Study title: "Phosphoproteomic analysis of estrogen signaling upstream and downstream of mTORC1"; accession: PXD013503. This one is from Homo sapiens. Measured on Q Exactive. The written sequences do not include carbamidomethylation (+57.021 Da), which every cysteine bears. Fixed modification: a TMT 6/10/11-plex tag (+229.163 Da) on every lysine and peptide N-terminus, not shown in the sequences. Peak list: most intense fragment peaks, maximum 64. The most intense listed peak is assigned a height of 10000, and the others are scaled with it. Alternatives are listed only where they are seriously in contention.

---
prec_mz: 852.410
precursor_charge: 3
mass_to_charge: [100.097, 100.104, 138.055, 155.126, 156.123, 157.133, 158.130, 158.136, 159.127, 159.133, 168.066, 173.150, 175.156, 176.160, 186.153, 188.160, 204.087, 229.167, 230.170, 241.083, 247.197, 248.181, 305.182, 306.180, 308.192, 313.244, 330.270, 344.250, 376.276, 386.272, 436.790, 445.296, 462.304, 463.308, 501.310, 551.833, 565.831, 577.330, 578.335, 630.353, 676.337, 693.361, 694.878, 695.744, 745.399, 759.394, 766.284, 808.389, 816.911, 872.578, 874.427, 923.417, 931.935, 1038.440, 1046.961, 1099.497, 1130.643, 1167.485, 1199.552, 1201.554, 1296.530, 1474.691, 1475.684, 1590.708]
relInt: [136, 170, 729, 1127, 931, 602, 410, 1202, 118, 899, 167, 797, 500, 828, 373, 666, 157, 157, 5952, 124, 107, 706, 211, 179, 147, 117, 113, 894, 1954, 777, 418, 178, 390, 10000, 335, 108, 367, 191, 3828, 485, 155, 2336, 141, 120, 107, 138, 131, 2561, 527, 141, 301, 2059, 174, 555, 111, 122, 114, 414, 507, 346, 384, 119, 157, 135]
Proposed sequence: RKEEEEEEDDDDDSK (prob. 99%)
Monoisotopic mass: 2554.2127 Da
Share of listed intensity explained: 70%
Bonds covered: 13 of 14
Protein match: Chromodomain-helicase-DNA-binding protein 4 (CHD4, Q14839)
Precursor neutral mass: 2554.208 Da
Stretches of unproven order: K2-E3
Peak assignments: 463.308 -> y2, 230.170 -> cleaved tag, 578.335 -> y3, 808.389 -> y5, 693.361 -> y4, 923.417 -> y6, 376.276 -> y1, 386.272 -> b1, 1038.440 -> y7, 816.911 -> b9(2+), 630.353 -> b6(2+), 436.790 -> b3(2+), 1167.485 -> y8, 1296.530 -> y9, 565.831 -> b5(2+), 501.310 -> b4(2+), 874.427 -> b10(2+), 445.296 -> y2-H2O, 931.935 -> b11(2+), 676.337 -> y4-NH3, 872.578 -> b3, 694.878 -> b7(2+), 759.394 -> b8(2+), 1046.961 -> b13(2+), 745.399 -> internal KEEE